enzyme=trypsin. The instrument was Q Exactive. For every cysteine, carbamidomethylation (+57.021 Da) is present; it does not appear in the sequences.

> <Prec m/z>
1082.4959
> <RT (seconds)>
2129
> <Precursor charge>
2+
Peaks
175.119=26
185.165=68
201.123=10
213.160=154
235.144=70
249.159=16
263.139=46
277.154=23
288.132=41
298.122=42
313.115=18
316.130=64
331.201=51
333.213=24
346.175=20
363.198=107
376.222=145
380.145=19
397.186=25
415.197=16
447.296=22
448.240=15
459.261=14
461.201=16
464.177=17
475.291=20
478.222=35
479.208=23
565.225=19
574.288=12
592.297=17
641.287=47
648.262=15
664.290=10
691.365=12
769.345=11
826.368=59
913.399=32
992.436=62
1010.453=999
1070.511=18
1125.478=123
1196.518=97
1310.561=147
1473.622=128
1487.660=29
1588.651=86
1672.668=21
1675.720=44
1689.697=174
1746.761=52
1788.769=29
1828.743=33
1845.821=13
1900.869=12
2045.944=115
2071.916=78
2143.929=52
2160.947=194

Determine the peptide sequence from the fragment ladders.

The neutral mass calculated from the precursor m/z 1082.4959 and charge 2+ is 2162.977 Da.

The y series is read from the C-terminus and starts from water plus a proton (19.018):
y1 175.119: +156.101 = R
y3 363.198: +188.079 = a gap that fits G + M, or S + T (order open)
y4 478.222: +115.024 = D
y5 641.287: +163.065 = Y
y6 769.345: +128.058 = Q
y7 826.368: +57.023 = G
y8 913.399: +87.031 = S
y9 1010.453: +97.054 = P
y10 1125.478: +115.025 = D
y11 1196.518: +71.040 = A
y12 1310.561: +114.043 = N
y13 1473.622: +163.061 = Y
y14 1588.651: +115.029 = D
y15 1689.697: +101.046 = T
y16 1788.769: +99.072 = V
From the last y ion to the whole peptide (MH+): 375.22 = an unread stretch

b ladder (N-terminus first), start = proton (1.007):
b2 213.160: +212.153 = a gap that fits L/I + V (order open)
b3 376.222: +163.062 = Y
b4 475.291: +99.069 = V
b6 691.365: +216.074 = a gap that fits D + T, or E + S (order open)

These singly charged ions give only part of the sequence: <212.153>YVTDYNADPSGQYD<188.079>R.

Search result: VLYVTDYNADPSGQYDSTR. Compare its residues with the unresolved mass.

- VL: calculated 212.152, observed 212.153
- ST: calculated 188.080, observed 188.079
Calculated mass 2162.976 Da; observed 2162.977 Da.

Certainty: 99%
Marked peaks: 175.119: y1, 185.165: a2, 201.123: internal-VT, 213.160: b2, 235.144: internal-YV-CO, 249.159: internal-LY-CO, 263.139: internal-YV, 277.154: internal-LY, 346.175: y3-NH3, 363.198: y3, 376.222: b3, 380.145: internal-TDY, 447.296: a4, 461.201: y4-NH3, 464.177: internal-DYNA, 475.291: b4, 478.222: y4, 641.287: y5, 648.262: internal-PSGQYD, 691.365: b6, 769.345: y6, 826.368: y7, 913.399: y8, 992.436: y9-H2O, 1010.453: y9, 1125.478: y10, 1196.518: y11, 1310.561: y12, 1473.622: y13, 1588.651: y14, 1672.668: y15-NH3, 1689.697: y15, 1788.769: y16